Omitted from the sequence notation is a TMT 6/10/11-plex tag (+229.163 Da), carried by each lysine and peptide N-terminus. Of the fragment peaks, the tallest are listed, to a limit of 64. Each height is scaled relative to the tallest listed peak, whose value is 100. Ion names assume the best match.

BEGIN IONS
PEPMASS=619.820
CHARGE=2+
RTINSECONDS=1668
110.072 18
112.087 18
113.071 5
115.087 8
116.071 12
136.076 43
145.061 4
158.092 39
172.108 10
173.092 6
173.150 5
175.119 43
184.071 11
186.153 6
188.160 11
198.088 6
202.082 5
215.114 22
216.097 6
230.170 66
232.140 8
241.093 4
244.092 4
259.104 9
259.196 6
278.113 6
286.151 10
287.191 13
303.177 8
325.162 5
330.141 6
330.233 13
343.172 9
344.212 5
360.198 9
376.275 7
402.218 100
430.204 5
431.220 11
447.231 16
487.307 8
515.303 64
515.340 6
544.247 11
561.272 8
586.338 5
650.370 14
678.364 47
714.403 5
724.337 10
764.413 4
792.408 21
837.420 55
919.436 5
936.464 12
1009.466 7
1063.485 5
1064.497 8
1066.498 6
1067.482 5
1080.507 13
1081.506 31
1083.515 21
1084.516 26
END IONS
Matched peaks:
| m/z | ion |
|---|---|
| 175.119 | y1 |
| 232.140 | y2 |
| 303.177 | y3 |
| 360.198 | y4 |
| 447.231 | y5 |
| 561.272 | y6 |
| 724.337 | y7 |
| 837.420 | y8 |
| 287.191 | b1 |
| 402.218 | b2 |
| 515.303 | b3 |
| 678.364 | b4 |
| 792.408 | b5 |
| 936.464 | b7 |
| 158.092 | y1-NH3 |
| 215.114 | y2-NH3 |
| 286.151 | y3-NH3 |
| 343.172 | y4-NH3 |
| 430.204 | y5-NH3 |
| 544.247 | y6-NH3 |
| 919.436 | b7-NH3 |
| 259.196 | a1 |
| 487.307 | a3 |
| 650.370 | a4 |
| 764.413 | a5 |
| 145.061 | internal-SG |
| 184.071 | internal-NS-H2O |
| 198.088 | internal-SGA-H2O |
| 202.082 | internal-NS |
| 216.097 | internal-SGA |
| 241.093 | internal-NSG-H2O |
| 259.104 | internal-NSG |
| 278.113 | internal-YN |
| 330.141 | internal-NSGA |
| 112.087 | immonium R-NH3 |
| 136.076 | immonium Y |
| 230.170 | tag ion |
Best candidate: GDLYNSGAGR
Probability: 99%
PTMs: only the fixed ones
Formula: C49[13C]4H84N15[15N]O18
Calculated mass: 1237.6254 Da
Share of listed intensity explained: 74%
Backbone bonds with an ion: 9 of 9
Residues the ladder does not order: none

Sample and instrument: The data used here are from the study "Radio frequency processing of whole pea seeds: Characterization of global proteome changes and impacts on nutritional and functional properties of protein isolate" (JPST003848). Sample species: Lathyrus oleraceus subsp. oleraceus. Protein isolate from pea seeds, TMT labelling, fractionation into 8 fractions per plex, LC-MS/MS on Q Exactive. Sample conditions: material: seed protein isolate. Cleaved with trypsin. Setup: Q Exactive, HCD.